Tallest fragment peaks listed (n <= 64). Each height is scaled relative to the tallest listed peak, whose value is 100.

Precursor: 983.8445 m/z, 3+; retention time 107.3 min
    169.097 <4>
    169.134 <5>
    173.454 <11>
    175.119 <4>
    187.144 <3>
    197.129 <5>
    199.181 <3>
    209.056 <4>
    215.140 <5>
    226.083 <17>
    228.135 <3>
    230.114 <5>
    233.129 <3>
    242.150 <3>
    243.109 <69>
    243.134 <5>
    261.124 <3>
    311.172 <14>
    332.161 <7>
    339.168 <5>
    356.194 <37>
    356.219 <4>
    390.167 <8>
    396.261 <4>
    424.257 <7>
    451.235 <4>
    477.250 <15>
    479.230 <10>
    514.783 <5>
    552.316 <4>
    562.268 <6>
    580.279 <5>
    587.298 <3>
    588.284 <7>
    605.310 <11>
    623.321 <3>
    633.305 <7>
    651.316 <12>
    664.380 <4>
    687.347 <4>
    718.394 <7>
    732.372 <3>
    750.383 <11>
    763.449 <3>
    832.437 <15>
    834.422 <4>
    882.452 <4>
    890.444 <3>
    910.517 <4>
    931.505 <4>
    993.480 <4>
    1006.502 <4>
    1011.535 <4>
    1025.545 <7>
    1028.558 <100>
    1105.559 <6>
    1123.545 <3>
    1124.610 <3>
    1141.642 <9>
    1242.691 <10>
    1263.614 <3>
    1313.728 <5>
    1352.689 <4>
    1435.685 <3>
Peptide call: NQIPAYFTAVGTQSSAATIPVNIQC[+57.0215]GLK, very high, 99%
Modified residues: carbamidomethylation on C25
Elemental formula: C130H209N35O41S
Calculated mass: 2948.5066 Da
Bonds covered: 14 of 27
Protein: Transporter, dicarboxylate/amino acid:cation Na+/H+ symporter family protein (dctP, D5RD70)
Location: 252-279
Protein's organism: Fusobacterium nucleatum
Order not fixed by the main ion series: N1-Q2, P4-Y6, T8-A9, V10-A16, C25-K28
Fragment ions:
  169.097 internal PA
  169.134 internal PV-CO
  187.144 internal TI-CO
  197.129 internal PV
  215.140 internal TI
  226.083 b2-NH3
  228.135 internal NI
  230.114 internal TQ
  242.150 internal QI
  243.109 b2
  311.172 internal PVN
  332.161 internal PAY
  339.168 b3-NH3
  356.194 b3
  424.257 internal IPVN
  477.250 y4
  479.230 internal PAYF
  514.783 y9²⁺
  552.316 internal PVNIQ
  580.279 internal PAYFT
  588.284 y5-NH3
  605.310 y5
  651.316 internal PAYFTA
  687.347 b6
  718.394 y6
  832.437 y7
  834.422 b7
  931.505 y8
  1006.502 b9
  1011.535 y9-NH3
  1028.558 y9
  1124.610 y10-NH3
  1141.642 y10
  1242.691 y11
  1313.728 y12

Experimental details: The biological source of the sample is Fusobacterium nucleatum subsp. nucleatum ATCC 23726. Sample details: strain: ATCC 23726; material: cells; genome: NZ_CP028109.1. Enzyme: trypsin. Fragmentation: HCD; instrument: Orbitrap Fusion.